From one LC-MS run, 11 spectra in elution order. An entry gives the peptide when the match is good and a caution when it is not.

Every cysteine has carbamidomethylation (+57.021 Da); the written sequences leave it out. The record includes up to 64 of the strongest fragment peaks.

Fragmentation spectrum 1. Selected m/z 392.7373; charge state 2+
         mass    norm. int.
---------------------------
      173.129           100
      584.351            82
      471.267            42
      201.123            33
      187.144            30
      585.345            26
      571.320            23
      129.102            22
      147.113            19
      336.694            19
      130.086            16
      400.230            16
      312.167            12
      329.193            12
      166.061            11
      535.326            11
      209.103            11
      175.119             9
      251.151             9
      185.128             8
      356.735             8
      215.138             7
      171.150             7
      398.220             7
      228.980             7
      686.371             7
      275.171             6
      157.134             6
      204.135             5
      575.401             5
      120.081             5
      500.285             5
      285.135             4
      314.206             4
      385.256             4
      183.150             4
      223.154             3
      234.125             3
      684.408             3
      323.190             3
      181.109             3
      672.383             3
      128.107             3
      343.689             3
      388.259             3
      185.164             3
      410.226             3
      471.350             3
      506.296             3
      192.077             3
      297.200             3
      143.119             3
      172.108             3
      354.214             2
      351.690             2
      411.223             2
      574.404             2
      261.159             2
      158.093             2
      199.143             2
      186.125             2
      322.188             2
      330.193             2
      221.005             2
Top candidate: TVLAAPGR
Certainty: 70%
Runners-up: another sequence or form - 30%
Annotation:
mz,ion
157.13,int(LA-CO)
158.09,y1-NH3
173.13,a2
175.12,y1
185.13,int(LA)
201.12,b2
312.17,y3-NH3
314.21,b3
329.19,y3
400.23,y4
471.27,y5
535.33,b6-H2O
584.35,y6

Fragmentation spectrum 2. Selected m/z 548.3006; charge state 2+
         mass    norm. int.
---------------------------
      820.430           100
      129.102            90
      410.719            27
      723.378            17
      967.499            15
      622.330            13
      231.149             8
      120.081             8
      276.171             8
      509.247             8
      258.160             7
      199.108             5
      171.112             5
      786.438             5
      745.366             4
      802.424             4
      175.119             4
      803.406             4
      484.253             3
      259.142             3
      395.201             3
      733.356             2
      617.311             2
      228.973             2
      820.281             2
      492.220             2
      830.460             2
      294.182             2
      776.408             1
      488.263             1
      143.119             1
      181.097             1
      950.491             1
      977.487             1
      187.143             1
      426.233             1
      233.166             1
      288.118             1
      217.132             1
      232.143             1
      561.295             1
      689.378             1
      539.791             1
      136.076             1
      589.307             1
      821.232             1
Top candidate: KFPTINYGR
Certainty: 99%
Runners-up: -
Error: -0.6 ppm | Explained intensity: 64% | Residues whose order the peaks leave open: none
Annotation:
mz,ion
120.08,immonium F
136.08,immonium Y
171.11,int(PT-CO)
175.12,y1
181.10,int(PT-H2O)
199.11,int(PT)
232.14,y2
258.16,b2-H2O
259.14,b2-NH3
276.17,b2
294.18,b5++
395.20,y3
410.72,y7++
426.23,int(PTIN)
484.25,y8++
492.22,y4-NH3
509.25,y4
539.79,p-NH3++
622.33,y5
723.38,y6
802.42,y7-H2O
803.41,y7-NH3
820.43,y7
967.50,y8

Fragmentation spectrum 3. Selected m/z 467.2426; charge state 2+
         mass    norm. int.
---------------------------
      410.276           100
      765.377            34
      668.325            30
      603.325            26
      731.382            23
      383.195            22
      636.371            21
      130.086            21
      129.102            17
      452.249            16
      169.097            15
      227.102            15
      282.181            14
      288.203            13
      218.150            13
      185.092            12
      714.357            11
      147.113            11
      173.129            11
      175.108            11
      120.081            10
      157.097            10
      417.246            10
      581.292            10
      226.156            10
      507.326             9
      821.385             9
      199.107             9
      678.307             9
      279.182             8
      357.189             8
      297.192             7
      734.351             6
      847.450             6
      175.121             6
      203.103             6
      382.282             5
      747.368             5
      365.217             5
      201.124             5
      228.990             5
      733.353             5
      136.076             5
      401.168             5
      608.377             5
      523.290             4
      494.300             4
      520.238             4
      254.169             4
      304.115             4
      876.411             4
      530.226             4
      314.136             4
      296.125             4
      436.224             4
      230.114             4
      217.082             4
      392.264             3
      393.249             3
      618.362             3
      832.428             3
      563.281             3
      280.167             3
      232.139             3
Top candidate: TTQWEIR
Certainty: 98%
Runners-up: -
Error: -1.0 ppm | Explained intensity: 19% | Residues whose order the peaks leave open: none
Annotation:
mz,ion
175.11,a2
175.12,y1
185.09,b2-H2O
203.10,b2
288.20,y2
314.14,b3-NH3
357.19,y5-H2O++
417.25,y3
603.33,y4
714.36,y5-NH3
731.38,y5
832.43,y6
Probable second peptide in the scan: KPAIPEPSESFAK/3 at m/z 467.59, with y1 147.11, y2 218.15, b2 226.16, b3 297.19, y3 365.22, b4 410.28, y4 452.25, b5 507.33, y5 581.29, b6 636.37, y6 668.33, y7 765.38

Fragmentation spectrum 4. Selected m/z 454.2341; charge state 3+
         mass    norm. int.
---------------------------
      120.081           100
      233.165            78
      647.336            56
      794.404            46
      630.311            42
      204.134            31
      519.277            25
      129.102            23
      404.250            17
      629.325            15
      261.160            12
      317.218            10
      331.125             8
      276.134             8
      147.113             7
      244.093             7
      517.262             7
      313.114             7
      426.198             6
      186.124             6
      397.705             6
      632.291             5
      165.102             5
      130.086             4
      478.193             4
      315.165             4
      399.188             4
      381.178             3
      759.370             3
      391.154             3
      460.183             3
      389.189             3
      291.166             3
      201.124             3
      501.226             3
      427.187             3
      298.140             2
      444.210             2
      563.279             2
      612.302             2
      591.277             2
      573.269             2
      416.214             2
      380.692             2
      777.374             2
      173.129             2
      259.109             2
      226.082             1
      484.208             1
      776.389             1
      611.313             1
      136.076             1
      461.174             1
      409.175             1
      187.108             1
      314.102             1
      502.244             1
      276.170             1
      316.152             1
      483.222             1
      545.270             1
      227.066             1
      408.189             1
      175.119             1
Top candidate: not identified

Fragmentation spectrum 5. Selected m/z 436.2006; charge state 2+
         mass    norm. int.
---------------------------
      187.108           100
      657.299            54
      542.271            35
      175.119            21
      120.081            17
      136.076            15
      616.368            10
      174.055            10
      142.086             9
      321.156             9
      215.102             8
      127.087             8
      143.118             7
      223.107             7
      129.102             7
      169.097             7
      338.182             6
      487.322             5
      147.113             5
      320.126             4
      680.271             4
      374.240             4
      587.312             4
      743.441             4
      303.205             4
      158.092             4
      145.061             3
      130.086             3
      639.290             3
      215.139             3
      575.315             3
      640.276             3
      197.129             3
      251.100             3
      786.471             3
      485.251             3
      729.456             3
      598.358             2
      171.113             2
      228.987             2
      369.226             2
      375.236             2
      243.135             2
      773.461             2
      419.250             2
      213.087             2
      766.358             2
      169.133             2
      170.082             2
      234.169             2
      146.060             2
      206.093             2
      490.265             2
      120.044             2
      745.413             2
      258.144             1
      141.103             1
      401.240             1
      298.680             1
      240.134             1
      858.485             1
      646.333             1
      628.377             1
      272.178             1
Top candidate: DVDGFYR
Certainty: 90%
Runners-up: -
Error: -0.6 ppm | Explained intensity: 63% | Residues whose order the peaks leave open: D1-V2
Annotation:
mz,ion
120.08,immonium F
136.08,immonium Y
158.09,y1-NH3
175.12,y1
187.11,a2
215.10,b2
320.13,int(DGF)
321.16,y2-NH3
338.18,y2
485.25,y3
542.27,y4
639.29,y5-H2O
640.28,y5-NH3
657.30,y5

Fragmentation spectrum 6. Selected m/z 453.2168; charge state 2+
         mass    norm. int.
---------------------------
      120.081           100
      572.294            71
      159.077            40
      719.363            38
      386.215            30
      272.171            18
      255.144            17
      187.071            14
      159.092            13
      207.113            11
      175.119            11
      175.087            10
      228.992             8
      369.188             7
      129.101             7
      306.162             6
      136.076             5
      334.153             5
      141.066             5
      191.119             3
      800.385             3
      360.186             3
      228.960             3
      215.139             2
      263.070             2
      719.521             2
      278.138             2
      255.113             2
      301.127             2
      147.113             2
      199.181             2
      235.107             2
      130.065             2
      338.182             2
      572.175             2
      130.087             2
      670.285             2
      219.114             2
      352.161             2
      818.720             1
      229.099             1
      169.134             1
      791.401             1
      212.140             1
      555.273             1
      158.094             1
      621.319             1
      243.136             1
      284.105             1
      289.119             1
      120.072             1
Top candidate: DAFWNPR
Certainty: 85%
Runners-up: another sequence or form - 15%
Error: -0.1 ppm | Explained intensity: 81% | Residues whose order the peaks leave open: D1-A2
Annotation:
mz,ion
120.08,immonium F
158.09,y1-NH3
159.08,a2
159.09,immonium W
175.12,y1
187.07,b2
191.12,int(AF-CO)
219.11,int(AF)
255.14,y2-NH3
272.17,y2
278.14,y4-NH3++
301.13,int(WN)
306.16,int(FW-CO)
334.15,int(FW)
360.19,y5++
369.19,y3-NH3
386.22,y3
555.27,y4-NH3
572.29,y4
719.36,y5

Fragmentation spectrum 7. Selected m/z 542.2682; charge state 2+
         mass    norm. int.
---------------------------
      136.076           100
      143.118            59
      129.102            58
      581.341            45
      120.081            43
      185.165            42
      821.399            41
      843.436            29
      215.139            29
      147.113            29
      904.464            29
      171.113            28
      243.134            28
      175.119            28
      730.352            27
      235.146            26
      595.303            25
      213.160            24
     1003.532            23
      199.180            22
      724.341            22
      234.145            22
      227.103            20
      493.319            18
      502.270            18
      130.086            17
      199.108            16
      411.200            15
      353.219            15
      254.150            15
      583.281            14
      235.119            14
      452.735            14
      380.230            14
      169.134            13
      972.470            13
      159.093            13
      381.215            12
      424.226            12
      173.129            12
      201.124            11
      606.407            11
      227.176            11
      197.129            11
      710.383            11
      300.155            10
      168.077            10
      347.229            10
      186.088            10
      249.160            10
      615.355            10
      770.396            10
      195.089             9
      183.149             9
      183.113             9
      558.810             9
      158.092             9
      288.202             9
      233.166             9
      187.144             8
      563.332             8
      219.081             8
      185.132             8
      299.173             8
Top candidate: VYPELFCR
Certainty: 70%
Runners-up: another sequence or form - 30%
Annotation:
mz,ion
120.08,immonium F
136.08,immonium Y
158.09,y1-NH3
175.12,y1
235.15,a2
411.20,y6++
595.30,y4
724.34,y5
821.40,y6

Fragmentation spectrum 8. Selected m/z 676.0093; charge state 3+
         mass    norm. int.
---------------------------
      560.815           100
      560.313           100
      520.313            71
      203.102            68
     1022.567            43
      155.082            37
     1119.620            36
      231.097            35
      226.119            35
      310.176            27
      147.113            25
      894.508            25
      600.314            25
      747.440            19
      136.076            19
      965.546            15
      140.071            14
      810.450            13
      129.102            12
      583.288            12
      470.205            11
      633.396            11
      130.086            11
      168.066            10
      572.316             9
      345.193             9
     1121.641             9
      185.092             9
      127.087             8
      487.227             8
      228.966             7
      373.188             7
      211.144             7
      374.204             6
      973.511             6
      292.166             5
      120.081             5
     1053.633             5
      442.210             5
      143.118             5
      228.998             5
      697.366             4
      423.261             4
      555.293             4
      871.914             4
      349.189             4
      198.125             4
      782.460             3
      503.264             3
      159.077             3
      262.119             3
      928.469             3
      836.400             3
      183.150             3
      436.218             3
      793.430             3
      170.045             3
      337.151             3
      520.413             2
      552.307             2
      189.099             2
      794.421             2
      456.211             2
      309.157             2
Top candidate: no reliable match
Some peaks fit a peptide that may have been co-isolated: TEPGAFNLPLYK/2 at m/z 675.36, with y1 147.11, b2 231.10, y2 310.18, y3 423.26, b5 456.21, y4 520.31, y5 633.40, y6 747.44, y7 894.51, y8 965.55, y9 1022.57, y10 1119.62

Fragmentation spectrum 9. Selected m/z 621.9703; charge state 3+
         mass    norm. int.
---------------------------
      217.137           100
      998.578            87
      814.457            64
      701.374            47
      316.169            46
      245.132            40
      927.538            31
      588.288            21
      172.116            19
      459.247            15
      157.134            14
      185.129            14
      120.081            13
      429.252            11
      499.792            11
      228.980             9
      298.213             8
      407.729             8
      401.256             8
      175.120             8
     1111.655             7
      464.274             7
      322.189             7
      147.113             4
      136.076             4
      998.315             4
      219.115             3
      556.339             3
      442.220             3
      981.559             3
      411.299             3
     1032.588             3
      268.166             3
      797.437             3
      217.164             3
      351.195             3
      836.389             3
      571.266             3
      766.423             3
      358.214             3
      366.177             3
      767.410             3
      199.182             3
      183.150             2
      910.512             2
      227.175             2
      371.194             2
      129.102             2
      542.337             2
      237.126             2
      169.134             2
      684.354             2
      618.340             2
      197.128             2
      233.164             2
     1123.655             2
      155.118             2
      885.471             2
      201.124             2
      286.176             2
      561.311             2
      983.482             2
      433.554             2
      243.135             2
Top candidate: unassigned
Some peaks fit a peptide that may have been co-isolated: MIAILLEHFR/2 at m/z 621.85, with y1 175.12, b2 245.13, b3 316.17, y2 322.19, b4 429.25, y3 459.25, b5 542.34, y4 588.29, y5 701.37, y6 814.46, y7 927.54, y8 998.58, y9 1111.66

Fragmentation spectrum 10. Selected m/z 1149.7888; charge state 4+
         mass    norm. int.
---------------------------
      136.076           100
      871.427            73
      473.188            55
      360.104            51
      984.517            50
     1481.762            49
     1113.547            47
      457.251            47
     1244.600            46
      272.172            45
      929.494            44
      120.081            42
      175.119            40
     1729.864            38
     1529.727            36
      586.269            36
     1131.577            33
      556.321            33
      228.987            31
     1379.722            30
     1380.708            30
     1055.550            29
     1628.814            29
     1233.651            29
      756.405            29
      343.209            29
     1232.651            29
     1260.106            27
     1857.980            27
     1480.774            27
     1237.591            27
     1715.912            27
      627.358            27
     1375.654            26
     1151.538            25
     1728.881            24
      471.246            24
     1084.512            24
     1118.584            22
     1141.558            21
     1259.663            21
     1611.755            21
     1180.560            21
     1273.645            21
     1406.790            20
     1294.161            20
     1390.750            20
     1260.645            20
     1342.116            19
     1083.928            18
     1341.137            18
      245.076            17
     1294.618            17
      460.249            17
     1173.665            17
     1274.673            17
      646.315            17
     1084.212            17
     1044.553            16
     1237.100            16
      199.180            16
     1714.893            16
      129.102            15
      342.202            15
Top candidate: DDELIIGCAGGDLRPQIHSEVLEYYVDYMMEIDEAVNAPR
Certainty: 90%
Runners-up: -
Error: -0.7 ppm | Explained intensity: 43% | Residues whose order the peaks leave open: D1-E3, I6-Y24, Y25-D27, Y28-M29
Annotation:
mz,ion
136.08,immonium Y
175.12,y1
245.08,int(DE)
272.17,y2
342.20,int(EVL)
343.21,y3
360.10,b3
457.25,y4
471.25,int(DELI)
473.19,b4
556.32,y5
586.27,b5
627.36,y6
756.41,y7
871.43,y8
984.52,y9
1113.55,y10
1244.60,y11
1341.14,b24++
1529.73,b27++

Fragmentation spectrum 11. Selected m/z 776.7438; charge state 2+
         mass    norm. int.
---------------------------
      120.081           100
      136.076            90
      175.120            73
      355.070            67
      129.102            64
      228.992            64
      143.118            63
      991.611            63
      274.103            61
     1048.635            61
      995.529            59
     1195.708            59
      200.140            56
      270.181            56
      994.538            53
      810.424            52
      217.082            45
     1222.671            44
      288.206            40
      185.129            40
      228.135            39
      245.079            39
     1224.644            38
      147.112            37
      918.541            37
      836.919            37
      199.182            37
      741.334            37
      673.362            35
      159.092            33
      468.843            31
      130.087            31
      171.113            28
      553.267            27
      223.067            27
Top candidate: no peptide assigned

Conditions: The digest was prepared with trypsin. Peptides were fragmented with HCD and the spectra were recorded on Orbitrap Exploris 480.